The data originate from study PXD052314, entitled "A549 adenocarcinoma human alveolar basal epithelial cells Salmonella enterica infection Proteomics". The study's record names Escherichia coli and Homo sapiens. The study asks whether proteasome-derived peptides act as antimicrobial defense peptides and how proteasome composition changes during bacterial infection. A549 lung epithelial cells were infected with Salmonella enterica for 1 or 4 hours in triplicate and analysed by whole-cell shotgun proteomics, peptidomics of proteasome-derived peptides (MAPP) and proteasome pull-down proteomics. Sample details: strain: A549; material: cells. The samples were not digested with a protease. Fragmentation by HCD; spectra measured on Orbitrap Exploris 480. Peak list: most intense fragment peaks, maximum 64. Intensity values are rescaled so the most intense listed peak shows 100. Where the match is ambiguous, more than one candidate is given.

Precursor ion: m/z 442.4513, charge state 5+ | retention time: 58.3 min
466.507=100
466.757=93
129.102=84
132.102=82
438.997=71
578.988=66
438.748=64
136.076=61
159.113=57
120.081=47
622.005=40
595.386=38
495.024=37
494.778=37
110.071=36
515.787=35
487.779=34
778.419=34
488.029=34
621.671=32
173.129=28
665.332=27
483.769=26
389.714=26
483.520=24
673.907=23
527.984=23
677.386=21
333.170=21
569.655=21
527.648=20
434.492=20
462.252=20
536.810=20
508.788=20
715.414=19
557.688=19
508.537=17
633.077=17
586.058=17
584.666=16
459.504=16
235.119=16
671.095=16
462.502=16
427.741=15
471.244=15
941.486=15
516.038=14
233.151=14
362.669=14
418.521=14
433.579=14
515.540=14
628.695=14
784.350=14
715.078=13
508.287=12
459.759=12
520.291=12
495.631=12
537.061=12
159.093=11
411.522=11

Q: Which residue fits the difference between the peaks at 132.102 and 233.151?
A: The interval measures 101.049 and matches threonine (T), residue mass 101.048.

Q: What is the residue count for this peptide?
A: Residues: 17.

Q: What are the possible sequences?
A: HRLEELYTKKLWHQLTL, 99%

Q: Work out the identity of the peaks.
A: {"110.071": "Imm-H", "132.102": "y1", "136.076": "Imm-Y", "159.093": "Imm-W", "233.151": "y2", "333.170": "b5(2+)", "389.714": "b6(2+)", "433.579": "b10(3+)", "471.244": "b7(2+)", "578.988": "b13(3+)", "621.671": "b14(3+)", "622.005": "b14(3+) 13C", "665.332": "b5", "778.419": "b6", "941.486": "b7"}

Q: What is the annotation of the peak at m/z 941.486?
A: That's b7 at m/z 941.486, in other words the first 7 residues (HRLEELY), charge 1+.

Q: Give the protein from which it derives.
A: 26S proteasome non-ATPase regulatory subunit 13 (PSMD13, Q9UNM6, Homo sapiens), residues 23 to 39.

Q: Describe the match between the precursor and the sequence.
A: Referenced to the computed m/z of 442.4516, the error is -0.6 ppm.